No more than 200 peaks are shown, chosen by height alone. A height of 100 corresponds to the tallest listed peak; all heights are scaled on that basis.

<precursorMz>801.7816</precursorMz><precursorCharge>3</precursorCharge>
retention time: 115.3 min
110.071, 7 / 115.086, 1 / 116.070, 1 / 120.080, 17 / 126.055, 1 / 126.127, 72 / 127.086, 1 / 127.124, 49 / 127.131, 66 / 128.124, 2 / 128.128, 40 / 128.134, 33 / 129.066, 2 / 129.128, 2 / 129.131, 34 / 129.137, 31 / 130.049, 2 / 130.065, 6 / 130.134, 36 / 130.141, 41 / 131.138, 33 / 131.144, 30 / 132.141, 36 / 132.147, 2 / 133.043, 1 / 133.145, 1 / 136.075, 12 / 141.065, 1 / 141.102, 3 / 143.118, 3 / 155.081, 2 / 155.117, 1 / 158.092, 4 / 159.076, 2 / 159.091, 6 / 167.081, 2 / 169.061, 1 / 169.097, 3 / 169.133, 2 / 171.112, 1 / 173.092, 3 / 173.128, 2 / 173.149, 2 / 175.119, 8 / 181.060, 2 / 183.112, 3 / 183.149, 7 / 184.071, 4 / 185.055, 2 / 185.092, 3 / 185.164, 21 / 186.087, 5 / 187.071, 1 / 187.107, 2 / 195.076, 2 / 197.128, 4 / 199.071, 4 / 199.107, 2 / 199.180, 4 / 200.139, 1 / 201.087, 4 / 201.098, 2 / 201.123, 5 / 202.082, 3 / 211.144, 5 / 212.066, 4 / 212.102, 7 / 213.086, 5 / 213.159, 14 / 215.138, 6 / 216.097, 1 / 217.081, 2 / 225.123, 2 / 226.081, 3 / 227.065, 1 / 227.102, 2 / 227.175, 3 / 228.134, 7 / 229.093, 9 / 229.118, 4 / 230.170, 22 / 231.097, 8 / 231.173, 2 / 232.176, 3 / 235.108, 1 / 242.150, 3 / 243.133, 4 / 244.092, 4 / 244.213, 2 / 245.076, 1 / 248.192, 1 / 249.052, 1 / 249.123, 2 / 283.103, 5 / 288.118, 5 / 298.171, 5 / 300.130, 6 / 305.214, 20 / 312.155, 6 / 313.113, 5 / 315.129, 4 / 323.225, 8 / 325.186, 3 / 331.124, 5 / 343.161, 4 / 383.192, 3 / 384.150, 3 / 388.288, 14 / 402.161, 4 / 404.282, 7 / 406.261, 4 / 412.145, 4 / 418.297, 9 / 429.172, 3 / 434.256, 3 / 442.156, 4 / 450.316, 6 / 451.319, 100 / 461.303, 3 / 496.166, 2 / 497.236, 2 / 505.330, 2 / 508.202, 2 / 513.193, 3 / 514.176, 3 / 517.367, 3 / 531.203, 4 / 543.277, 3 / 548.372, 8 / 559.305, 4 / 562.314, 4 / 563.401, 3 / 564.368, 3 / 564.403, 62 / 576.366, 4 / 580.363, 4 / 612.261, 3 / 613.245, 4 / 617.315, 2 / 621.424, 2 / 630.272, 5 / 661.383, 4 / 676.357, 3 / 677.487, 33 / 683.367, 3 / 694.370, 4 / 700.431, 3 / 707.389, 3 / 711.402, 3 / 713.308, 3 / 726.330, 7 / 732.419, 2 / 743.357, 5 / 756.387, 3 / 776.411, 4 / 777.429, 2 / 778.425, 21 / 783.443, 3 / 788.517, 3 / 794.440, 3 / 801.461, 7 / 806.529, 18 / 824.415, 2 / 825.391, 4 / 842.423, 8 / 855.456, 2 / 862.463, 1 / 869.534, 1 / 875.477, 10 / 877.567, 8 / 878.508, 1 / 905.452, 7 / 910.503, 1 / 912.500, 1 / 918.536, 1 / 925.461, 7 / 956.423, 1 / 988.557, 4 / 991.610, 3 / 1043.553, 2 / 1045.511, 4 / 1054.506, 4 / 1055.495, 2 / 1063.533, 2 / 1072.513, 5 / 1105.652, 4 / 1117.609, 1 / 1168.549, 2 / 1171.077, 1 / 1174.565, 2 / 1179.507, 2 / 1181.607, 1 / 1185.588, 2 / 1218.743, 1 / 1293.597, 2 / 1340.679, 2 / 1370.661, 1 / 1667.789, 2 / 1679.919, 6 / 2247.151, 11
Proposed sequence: IVENSEAVTEILNNAELLK(+304.21)
Estimated confidence: almost certain
PTMs: a TMTpro tag on K19
Molecular formula: C99[13C]7H180N24[15N]2O36
Theoretical neutral mass: 2402.3229 Da
Precursor error: +0.0 ppm
Intensity explained: 60%
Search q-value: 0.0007
Taxon: Mus musculus
Precursor neutral mass: 2402.323 Da
Residues the ladder does not order: I1-V2, E3-S5, E6-A7, T9-E10
Annotation:
  126.127 reporter
  127.124 reporter
  127.131 reporter
  128.124 reporter
  128.128 reporter
  128.134 reporter
  129.128 reporter
  129.131 reporter
  129.137 reporter
  130.134 reporter
  130.141 reporter
  131.138 reporter
  131.144 reporter
  132.141 reporter
  132.147 reporter
  133.145 reporter
  185.164 a2
  213.159 b2
  288.118 int. SEA
  300.130 int. NNA
  305.214 tag ion
  313.113 int. ENS-18
  315.129 int. NAE
  331.124 int. ENS
  343.161 int. VEN
  402.161 int. NSEA
  429.172 int. NNAE
  451.319 y1
  543.277 b5
  564.403 y2
  677.487 y3
  726.330 b7-17
  743.357 b7
  788.517 y4-18
  806.529 y4
  824.415 b8-18
  825.391 b8-17
  842.423 b8
  877.567 y5
  925.461 b9-18
  991.610 y6
  1054.506 b10-18
  1055.495 b10-17
  1072.513 b10
  1105.652 y7
  1185.588 b11
  1218.743 y8

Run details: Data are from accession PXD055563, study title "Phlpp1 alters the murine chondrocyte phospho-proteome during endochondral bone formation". The biological source of the sample is Mus musculus. Recorded for this sample: material: chondrocytes; extract: total protein (unenriched); fraction: 10. The protease here was trypsin. The measurements were made on Orbitrap Fusion Lumos.